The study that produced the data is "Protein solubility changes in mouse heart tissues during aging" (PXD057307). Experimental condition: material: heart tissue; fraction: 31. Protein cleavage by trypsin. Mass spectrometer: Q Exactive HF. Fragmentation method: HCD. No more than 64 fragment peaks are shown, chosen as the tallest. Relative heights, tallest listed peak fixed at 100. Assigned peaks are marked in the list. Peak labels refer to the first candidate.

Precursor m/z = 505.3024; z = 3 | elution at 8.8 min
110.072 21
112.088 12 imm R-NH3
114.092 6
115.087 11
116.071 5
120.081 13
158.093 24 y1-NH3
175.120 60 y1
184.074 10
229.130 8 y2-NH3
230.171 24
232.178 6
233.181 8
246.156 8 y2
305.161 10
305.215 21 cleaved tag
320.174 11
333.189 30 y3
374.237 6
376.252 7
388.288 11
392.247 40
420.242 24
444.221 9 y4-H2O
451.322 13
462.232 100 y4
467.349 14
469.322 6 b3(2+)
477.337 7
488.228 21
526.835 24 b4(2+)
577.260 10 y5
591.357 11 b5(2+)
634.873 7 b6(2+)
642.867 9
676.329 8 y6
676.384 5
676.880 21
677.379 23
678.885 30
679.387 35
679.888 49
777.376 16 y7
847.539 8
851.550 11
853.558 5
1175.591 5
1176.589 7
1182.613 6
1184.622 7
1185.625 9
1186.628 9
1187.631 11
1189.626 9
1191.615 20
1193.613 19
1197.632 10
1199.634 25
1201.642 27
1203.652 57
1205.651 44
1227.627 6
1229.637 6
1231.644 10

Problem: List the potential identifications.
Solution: (tmtpro)-K(tmtpro)TVDESAR (almost certain)